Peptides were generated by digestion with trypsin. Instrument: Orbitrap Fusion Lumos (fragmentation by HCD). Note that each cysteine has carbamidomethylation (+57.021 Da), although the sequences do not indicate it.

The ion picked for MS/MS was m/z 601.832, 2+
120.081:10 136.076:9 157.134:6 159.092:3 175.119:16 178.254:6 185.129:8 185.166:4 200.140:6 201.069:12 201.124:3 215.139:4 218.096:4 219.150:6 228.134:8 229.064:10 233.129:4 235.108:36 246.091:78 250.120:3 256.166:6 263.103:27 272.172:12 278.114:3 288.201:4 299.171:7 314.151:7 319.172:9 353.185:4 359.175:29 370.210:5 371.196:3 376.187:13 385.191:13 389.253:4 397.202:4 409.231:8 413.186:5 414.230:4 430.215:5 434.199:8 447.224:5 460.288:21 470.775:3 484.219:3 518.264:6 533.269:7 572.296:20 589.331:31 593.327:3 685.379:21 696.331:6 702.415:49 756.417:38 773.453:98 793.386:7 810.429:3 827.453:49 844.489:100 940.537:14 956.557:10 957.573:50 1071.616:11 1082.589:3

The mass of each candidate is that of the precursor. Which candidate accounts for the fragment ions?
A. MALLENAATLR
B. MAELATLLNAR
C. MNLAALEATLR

The answer is C.

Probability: 0.99
Ions assigned:
m/z 175.12: y1 +R
m/z 288.20: y2 +L
m/z 389.25: y3 +T
m/z 460.29: y4 +A
m/z 589.33: y5 +E
m/z 702.42: y6 +L
m/z 773.45: y7 +A
m/z 844.49: y8 +A
m/z 957.57: y9 +L
m/z 1071.62: y10 +N
m/z 246.09: b2 +MN
m/z 359.18: b3 +L
m/z 430.22: b4 +A
m/z 470.78: y9-NH3++
m/z 229.06: b2-NH3
m/z 413.19: b4-NH3
m/z 484.22: b5-NH3
m/z 218.10: a2
m/z 157.13: LA-CO internal
m/z 185.13: LA internal
m/z 200.14: NL-CO internal
m/z 215.14: TL internal
m/z 228.13: NL internal
m/z 256.17: LAA internal
m/z 299.17: NLA internal
m/z 370.21: NLAA internal